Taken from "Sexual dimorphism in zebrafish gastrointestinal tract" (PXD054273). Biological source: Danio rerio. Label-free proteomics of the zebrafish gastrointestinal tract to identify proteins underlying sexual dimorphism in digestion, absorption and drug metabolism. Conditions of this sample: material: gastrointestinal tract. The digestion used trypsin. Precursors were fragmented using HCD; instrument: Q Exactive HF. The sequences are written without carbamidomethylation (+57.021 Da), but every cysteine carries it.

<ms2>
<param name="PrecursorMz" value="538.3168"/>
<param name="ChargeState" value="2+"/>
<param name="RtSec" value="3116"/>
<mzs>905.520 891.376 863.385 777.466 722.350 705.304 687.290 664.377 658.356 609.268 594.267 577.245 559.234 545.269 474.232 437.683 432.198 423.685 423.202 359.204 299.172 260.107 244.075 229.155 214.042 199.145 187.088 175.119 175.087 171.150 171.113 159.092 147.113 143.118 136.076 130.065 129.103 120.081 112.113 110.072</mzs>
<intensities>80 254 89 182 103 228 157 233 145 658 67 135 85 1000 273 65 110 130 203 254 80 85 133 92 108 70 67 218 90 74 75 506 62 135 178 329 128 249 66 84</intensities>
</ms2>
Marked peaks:
120.081	imm. F
143.118	a2
171.113	b2
175.119	y1
299.172	b3
664.377	y6
777.466	y7
905.520	y8
Call: AVQLGSVFVR, probable, 90%
Modifications: none
Elemental formula: C49H82N14O13
Error: +0.4 ppm
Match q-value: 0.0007
Protein: Constitutive coactivator of peroxisome proliferator-activated receptor gamma isoform X1 (fam120b, A0A8M2BGU7)
Residues: 527-536
Protein's organism: Danio rerio
Observed mass: 1074.619 Da
Order taken from the database: A1-V2, G5-V9